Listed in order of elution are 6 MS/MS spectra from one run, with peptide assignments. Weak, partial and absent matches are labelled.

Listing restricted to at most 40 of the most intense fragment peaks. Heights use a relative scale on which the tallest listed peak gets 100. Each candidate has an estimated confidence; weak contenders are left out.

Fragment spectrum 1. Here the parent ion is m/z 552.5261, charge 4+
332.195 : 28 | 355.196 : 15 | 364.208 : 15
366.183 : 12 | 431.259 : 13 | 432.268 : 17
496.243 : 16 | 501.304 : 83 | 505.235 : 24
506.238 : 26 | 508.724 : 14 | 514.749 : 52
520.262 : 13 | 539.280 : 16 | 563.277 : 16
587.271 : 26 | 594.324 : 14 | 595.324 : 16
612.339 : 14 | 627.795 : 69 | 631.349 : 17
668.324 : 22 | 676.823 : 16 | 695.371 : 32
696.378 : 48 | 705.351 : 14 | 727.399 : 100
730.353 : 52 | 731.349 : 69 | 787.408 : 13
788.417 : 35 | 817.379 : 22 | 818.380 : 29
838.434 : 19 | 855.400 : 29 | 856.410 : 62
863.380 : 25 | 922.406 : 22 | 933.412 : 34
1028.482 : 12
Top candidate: not identified
Neutral mass: 2206.075 Da
A peptide near this m/z would explain some peaks: SC[+57.0215]C[+57.0215]TYVGAGK, charge 2, m/z 551.74; its peaks: y4 332.195, y5 431.259, y6 594.324, y7 695.371, y8 855.400

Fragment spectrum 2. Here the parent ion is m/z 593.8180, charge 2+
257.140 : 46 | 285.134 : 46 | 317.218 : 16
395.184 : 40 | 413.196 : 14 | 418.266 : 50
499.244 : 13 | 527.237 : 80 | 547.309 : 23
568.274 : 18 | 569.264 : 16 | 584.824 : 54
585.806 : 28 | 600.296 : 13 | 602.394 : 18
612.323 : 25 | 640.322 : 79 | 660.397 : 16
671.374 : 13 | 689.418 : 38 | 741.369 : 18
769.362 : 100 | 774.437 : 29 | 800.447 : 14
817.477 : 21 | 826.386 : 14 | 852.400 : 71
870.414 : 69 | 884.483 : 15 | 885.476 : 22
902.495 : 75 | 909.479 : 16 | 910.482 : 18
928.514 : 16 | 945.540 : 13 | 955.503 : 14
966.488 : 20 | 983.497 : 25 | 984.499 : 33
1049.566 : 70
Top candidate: HLQNFETLGK - medium, 75%
Neutral mass: 1185.621 Da
Marked peaks:
317.218 → y3
418.266 → y4
547.309 → y5
612.323 → a5
640.322 → b5
741.369 → a6
769.362 → b6
852.400 → b7-H2O
870.414 → b7
955.503 → a8
983.497 → b8
1049.566 → y9

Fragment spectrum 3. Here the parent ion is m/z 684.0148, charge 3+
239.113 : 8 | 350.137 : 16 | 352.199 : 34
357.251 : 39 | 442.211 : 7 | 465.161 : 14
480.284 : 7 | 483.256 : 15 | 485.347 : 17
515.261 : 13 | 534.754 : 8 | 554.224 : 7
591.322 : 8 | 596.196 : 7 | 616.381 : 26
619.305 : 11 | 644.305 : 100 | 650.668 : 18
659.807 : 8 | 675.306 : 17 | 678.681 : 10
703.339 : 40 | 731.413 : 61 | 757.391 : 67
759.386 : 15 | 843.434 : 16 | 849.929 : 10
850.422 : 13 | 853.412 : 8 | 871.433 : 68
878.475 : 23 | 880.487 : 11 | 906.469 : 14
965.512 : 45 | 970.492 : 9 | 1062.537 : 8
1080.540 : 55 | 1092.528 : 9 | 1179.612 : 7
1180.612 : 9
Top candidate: not identified
Neutral mass: 2049.023 Da

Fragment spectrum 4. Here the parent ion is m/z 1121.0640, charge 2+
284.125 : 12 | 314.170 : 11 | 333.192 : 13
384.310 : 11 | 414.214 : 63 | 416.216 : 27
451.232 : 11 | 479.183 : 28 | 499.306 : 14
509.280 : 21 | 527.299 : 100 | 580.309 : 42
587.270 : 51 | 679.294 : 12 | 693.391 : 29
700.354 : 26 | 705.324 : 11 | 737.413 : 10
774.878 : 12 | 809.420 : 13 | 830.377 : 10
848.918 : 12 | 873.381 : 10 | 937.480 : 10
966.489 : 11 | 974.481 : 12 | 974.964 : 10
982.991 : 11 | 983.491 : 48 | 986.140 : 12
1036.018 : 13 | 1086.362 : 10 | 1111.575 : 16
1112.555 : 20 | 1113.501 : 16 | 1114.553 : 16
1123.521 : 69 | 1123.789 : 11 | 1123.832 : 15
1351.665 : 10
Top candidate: unidentified
Neutral mass: 2240.113 Da

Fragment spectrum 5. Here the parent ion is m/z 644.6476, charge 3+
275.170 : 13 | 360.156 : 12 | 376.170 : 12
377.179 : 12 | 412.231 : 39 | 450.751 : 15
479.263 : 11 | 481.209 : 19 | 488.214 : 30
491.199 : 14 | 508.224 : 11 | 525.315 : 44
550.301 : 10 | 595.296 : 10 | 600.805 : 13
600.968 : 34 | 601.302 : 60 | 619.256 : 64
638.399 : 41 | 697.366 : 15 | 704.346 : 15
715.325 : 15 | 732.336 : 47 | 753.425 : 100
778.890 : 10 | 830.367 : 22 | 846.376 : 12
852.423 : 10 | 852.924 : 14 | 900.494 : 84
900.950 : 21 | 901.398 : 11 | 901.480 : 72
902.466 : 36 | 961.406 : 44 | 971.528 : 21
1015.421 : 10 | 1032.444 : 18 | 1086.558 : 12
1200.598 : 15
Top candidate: no reliable match
Neutral mass: 1930.921 Da

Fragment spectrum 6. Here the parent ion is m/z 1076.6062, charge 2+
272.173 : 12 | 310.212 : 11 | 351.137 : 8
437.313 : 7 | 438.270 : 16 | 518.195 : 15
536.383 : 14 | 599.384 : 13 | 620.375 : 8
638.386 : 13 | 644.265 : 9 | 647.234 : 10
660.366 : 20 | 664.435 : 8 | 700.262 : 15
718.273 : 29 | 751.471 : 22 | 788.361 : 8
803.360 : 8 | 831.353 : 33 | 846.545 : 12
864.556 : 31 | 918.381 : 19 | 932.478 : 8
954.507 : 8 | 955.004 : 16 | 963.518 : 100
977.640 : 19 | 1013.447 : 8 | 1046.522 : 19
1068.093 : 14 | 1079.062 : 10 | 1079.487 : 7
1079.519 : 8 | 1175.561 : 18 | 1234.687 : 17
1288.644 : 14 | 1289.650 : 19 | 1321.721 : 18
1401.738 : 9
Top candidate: not identified
Neutral mass: 2151.198 Da

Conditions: Sample: Adineta vaga. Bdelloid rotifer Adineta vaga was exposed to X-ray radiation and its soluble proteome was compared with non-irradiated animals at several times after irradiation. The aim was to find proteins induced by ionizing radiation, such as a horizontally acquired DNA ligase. The sample: material: whole animal soluble protein extract. Peptides were generated by digestion with trypsin. Measurements were performed with timsTOF Pro as the instrument.